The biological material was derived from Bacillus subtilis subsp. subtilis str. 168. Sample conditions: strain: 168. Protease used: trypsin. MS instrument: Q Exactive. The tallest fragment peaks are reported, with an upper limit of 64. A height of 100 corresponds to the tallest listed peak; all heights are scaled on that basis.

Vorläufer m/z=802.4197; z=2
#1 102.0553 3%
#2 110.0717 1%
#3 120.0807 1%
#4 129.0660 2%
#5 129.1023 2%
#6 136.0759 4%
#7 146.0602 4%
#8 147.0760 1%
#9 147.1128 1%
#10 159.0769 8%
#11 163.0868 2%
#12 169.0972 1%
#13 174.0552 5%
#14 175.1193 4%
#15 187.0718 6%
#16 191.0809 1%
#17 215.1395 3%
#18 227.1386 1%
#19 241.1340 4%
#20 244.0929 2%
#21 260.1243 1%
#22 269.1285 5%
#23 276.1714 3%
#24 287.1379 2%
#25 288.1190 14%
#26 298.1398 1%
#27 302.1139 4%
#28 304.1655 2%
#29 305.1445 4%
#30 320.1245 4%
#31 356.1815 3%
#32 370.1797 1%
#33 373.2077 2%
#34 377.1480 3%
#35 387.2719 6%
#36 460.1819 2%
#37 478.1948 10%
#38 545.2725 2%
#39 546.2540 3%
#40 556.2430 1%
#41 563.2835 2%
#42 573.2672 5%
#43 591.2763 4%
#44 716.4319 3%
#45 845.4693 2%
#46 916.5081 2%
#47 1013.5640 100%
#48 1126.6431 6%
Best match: TGEW[Trp->Kynurenin]LPAETLDVIR (90%)
Mods: oxidation to kynurenine on W4
Explained intensity: 78%
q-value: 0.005
Source protein: Isocitrate dehydrogenase [NADP] (icd, P39126)
Protein positions: 71-84
Species: Bacillus subtilis
Precursor neutral mass: 1602.825 Da
Ion assignments: y1 +R = 175.1193; y3 +VI = 387.2719; y6 +TLD = 716.4319; y7 +E = 845.4693; y8 +A = 916.5081; y9 +P = 1013.5640; y10 +L = 1126.6431; b2 +TG = 159.0769; b3 +E = 288.1190; b4 +W[Trp->Kynurenin] = 478.1948; b5 +L = 591.2763; b4-H2O = 460.1819; b5-H2O = 573.2672; a3 = 260.1243; a5 = 563.2835; internal PA = 169.0972; internal GE = 187.0718; internal TL = 215.1395; internal W[Trp->Kynurenin]L-CO = 276.1714; internal PAE = 298.1398; internal EW[Trp->Kynurenin]-H2O = 302.1139; internal W[Trp->Kynurenin]L = 304.1655; internal EW[Trp->Kynurenin] = 320.1245; internal GEW[Trp->Kynurenin] = 377.1480; immonium E = 102.0553